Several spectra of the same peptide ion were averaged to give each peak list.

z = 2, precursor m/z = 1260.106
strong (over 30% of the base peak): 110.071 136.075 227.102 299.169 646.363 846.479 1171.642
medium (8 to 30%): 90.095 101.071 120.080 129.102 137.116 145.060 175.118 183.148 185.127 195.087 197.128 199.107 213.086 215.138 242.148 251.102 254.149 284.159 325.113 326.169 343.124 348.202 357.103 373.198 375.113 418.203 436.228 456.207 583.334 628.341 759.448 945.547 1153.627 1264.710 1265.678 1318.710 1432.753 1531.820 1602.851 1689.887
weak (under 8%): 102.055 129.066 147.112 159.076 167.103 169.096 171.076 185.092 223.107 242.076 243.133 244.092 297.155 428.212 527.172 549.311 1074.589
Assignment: YSDN[Deamidated]GSTLSAVN[Deamidated]FPEVSLPLHGGR 50% / YSDN[Deamidated]GSTLSAVNFPEVSLPLHGGR[Deamidated] 5%
The doubt is over which residue is modified.
Labelled peaks for the leading candidate: 102.055 is imm(E), 110.071 is imm(H), 120.080 is imm(F), 136.075 is imm(Y), 175.118 is y1, 223.107 is a2, 251.102 is b2, 326.169 is int(PEV), 348.202 is int(PLH), 375.113 is int(SDN[Deamidated]G), 646.363 is y12-NH3^2+

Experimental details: This one is from Escherichia coli. Which fragmentation method? HCD.